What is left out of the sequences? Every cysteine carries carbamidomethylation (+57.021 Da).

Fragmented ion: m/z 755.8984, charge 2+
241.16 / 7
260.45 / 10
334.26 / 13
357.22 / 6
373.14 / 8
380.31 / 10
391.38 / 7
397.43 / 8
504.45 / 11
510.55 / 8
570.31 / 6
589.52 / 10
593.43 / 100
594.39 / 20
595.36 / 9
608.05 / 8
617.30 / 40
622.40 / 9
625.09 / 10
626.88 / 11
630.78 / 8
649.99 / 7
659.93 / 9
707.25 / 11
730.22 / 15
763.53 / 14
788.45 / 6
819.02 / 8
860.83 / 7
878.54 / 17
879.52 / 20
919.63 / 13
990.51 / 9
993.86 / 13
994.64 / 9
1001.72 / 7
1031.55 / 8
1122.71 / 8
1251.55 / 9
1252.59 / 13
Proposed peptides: {"YDRTGIVLSANSSK": 0.45, "MGSDLKQGFISSLK": 0.05, "none of these": 0.50}
Matched peaks, taking the likeliest candidate:
- y12++, 617.30
- y12-H2O++, 608.05
- y6 or b5, 593.43

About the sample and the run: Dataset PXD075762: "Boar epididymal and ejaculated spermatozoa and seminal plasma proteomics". Taxonomy: Sus scrofa domesticus. Conditions of this sample: strain: Pietrain; material: epididymal spermatozoa; health: mature fertile; fraction: gel band 20; extract: SDS extraction, SDS-PAGE in-gel tryptic digest. Digestion protease: trypsin. Acquisition details: instrument LTQ Orbitrap Velos, fragmentation CID. The fragment scans are low resolution (about ±0.5 m/z).